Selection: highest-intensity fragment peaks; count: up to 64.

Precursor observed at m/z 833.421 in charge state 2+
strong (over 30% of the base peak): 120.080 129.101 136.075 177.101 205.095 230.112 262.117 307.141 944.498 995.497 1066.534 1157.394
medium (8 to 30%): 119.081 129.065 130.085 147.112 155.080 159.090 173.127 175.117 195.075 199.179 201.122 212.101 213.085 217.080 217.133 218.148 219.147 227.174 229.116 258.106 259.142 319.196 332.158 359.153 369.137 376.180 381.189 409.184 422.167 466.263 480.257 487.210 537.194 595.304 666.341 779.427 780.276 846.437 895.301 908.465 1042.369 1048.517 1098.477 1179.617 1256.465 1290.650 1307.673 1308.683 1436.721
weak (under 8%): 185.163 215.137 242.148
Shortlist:
- TQEQLASELAEFTAK - secure, 99%
Chemical formula: C72H116N18O27; Monoisotopic mass: 1664.8257 Da; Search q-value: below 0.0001; Protein match: Radixin-like (LOC115577265, A0A671W4A2); Location: 439-453; Organism: Sparus aurata; Stretches of unproven order: T1-Q2
Matched peaks: 147.112 is y1, 218.148 is y2, 319.196 is y3, 466.263 is y4, 595.304 is y5, 666.341 is y6, 779.427 is y7, 908.465 is y8, 995.497 is y9, 1066.534 is y10, 1179.617 is y11, 1307.673 is y12, 1436.721 is y13, 230.112 is b2, 359.153 is b3, 487.210 is b4, 129.101 is y1-H2O, 130.085 is y1-NH3, 201.122 is y2-NH3, 1048.517 is y10-H2O, 1290.650 is y12-NH3, 212.101 is b2-H2O, 213.085 is b2-NH3, 120.080 is immonium F, 1308.683 is y12 iso1
Likely co-fragmented peptide: GFGFVDFDNEDDC[Carbamidomethyl]K, 2+, precursor 832.83. Ions: 205.095 is b2, 262.117 is b3, 307.141 is y2, 409.184 is b4, 422.167 is y3, 537.194 is y4, 780.276 is y6, 895.301 is y7, 1042.369 is y8, 1157.394 is y9, 1256.465 is y10

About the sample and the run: The sample derives from Sparus aurata. Recorded for this sample: material: skin mucus; treatment: hypoxia. Enzymatic digestion was performed using trypsin. The spectra were recorded on Q Exactive.